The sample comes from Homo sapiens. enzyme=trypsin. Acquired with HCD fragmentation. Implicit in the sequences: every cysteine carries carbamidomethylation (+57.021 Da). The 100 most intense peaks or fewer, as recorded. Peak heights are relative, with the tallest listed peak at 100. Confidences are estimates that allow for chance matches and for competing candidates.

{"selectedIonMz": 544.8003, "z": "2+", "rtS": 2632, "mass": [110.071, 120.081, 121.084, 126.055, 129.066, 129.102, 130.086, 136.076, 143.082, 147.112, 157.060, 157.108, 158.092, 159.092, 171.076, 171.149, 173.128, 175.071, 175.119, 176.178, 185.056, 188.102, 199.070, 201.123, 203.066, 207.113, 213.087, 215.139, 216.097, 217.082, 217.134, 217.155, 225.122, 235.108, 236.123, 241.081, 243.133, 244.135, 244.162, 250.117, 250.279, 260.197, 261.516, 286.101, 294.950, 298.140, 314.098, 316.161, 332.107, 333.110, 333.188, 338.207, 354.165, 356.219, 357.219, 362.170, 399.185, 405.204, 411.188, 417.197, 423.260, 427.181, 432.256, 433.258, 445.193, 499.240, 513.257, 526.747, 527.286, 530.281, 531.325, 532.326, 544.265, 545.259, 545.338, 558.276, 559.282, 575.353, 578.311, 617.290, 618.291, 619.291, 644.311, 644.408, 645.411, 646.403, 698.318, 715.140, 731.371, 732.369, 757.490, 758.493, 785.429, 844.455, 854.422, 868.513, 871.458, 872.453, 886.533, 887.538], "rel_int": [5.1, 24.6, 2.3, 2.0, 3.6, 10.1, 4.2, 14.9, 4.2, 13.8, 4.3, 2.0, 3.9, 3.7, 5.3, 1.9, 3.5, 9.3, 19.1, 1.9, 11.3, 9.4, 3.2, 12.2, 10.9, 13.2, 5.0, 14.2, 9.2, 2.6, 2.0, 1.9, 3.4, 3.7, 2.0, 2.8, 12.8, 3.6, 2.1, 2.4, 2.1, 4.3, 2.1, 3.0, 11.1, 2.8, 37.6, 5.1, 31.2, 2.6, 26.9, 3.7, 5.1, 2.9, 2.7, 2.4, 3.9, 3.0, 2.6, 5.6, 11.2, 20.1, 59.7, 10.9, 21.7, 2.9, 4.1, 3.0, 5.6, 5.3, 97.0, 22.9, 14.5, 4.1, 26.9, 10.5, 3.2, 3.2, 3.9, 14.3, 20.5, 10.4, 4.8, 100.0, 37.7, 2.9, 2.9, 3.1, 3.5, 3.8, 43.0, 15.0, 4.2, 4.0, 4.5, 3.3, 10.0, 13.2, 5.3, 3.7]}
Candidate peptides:
1. N(deam)SELLVVSAR, confident, 99%
PTMs: deamidation on N1
Explained intensity: 62%
Bond coverage: 7 of 9
Measured neutral mass: 1087.586 Da
Order not shown by the fragments: N1-S2, S8-A9
Annotation: 644.408 y6; 531.325 y5; 432.256 y4; 757.490 y7; 645.411 y6 isotope; 314.098 b3-H2O; 332.107 b3; 333.188 y3; 532.326 y5 isotope; 445.193 b4; 427.181 b4-H2O; 175.119 y1; 758.493 y7 isotope; 215.139 internal-EL-CO; 243.133 internal-EL; 185.056 b2-H2O; 203.066 b2; 433.258 y4 isotope; 558.276 b5; 175.071 a2; 417.197 a4; 530.281 a5; 886.533 y8; 316.161 y3-NH3; 158.092 y1-NH3; 887.538 y8 isotope; 338.207 internal-ELL-H2O; 244.135 internal-EL isotope; 225.122 internal-EL-H2O; 559.282 b5 isotope; 199.070 internal-SE-H2O; 356.219 internal-ELL; 333.110 b3 isotope; 217.082 internal-SE; 157.108 y1-H2O